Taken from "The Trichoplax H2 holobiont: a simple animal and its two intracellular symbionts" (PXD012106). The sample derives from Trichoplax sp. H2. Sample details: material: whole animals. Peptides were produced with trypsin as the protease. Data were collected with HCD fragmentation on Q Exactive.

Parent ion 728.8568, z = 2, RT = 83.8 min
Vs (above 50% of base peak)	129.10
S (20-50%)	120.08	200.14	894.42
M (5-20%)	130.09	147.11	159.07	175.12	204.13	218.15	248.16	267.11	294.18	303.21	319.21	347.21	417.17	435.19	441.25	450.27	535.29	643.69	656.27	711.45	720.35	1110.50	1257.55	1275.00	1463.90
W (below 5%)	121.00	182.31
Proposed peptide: AKFSEGGGASDFVGK
Estimated probability: 99%
Calculated monoisotopic mass: 1455.6994 Da | Precursor error: -0.2 ppm | Neutral mass: 1455.699 Da
Annotation:
F immonium: 120.08
y(1)-H2O+: 129.10
y(1)-NH3+: 130.09
y(1)+: 147.11
b(2)+: 200.14
y(2)+: 204.13
y(3)+: 303.21
b(3)+: 347.21
y(4)+: 450.27
precursor-NH3++: 720.35
y(10)+: 894.42
y(12)+: 1110.50
y(13)+: 1257.55